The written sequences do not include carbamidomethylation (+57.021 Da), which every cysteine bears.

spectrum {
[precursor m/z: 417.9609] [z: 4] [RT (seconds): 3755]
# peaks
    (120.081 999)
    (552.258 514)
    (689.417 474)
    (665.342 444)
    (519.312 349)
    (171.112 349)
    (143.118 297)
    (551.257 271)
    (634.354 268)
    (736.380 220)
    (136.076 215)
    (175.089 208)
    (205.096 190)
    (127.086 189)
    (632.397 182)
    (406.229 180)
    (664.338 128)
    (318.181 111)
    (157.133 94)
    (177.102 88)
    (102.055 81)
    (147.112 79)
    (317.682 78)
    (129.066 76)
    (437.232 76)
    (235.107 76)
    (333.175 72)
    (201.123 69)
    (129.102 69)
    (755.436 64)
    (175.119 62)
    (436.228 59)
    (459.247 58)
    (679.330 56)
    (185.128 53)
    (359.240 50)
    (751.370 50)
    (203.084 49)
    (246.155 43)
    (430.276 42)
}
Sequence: FHPHGNSAIYDALAR
Estimated confidence: good
Elemental formula: C75H109N23O21
Monoisotopic mass: 1667.8168 Da
Error: -1.4 ppm
Intensity explained: 20%
Bonds covered: 4 of 14
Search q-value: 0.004
Residues the ladder does not order: F1-D11
Marked peaks: Imm-F (120.081) | Imm-Y (136.076) | y1 (175.119) | y3 (359.240) | y2 (246.155) | y4 (430.276)
Probable second peptide in the scan: FGIISTAK/2 at m/z 418.75, with y1 (147.112) | b2 (205.096) | b3 (318.181) | y4 (406.229) | y5 (519.312) | y6 (632.397) | y7 (689.417)

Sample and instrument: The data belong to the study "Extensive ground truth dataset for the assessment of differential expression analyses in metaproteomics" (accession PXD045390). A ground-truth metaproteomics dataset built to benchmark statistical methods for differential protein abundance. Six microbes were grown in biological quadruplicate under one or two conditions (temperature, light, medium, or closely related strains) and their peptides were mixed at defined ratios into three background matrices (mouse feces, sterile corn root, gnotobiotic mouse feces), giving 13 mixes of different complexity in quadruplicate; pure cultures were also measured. Cleaved with trypsin. Acquisition: HCD on Orbitrap Exploris 480.